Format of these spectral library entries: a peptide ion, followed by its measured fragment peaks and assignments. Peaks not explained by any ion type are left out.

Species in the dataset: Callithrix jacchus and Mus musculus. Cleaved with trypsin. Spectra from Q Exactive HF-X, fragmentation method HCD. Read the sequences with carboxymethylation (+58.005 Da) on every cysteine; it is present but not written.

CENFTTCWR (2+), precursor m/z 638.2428
102.055 34 imm(E)
120.081 100 imm(F)
134.027 50 a1+
175.119 74 y1+
263.069 59 a2+
291.064 47 b2+
405.106 27 b3+
623.258 48 y4+
724.311 91 y5+
871.379 28 y6+
985.416 41 y7+
Certainty: confident

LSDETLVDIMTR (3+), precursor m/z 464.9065
102.055 15 imm(E)
104.053 71 imm(M)
173.128 12 a2+
175.119 50 y1+
201.122 44 b2+
259.140 10 y2-NH3+
276.166 20 y2+
332.109 8 int. SDE
407.205 67 y3+
520.289 51 y4+
528.228 24 b5-H2O+
546.237 16 b5+
635.317 100 y5+
641.312 8 b6-H2O+
659.317 8 b6+
734.388 22 y6+
Certainty: confident

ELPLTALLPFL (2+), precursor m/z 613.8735
86.097 100 imm(L/I)
102.055 9 a1+
120.081 54 imm(F)
132.102 21 y1+
183.149 12 int. LP-CO
211.144 15 int. LP
215.139 34 a2+
217.133 53 int. PF-CO
225.123 4 b2-H2O+
243.133 12 b2+
245.128 59 int. PF
268.165 3 int. LTA-H2O
279.170 29 y2+
286.175 8 int. LTA
312.191 15 a3+
358.212 4 y3-H2O+
376.222 63 y3+
383.227 19 int. PLTA
399.259 5 int. LTAL
489.305 7 y4+
496.312 28 int. PLTAL
607.345 12 b6-H2O+
609.399 25 int. PLTALL
625.355 13 b6+
738.439 12 b7+
Certainty: confident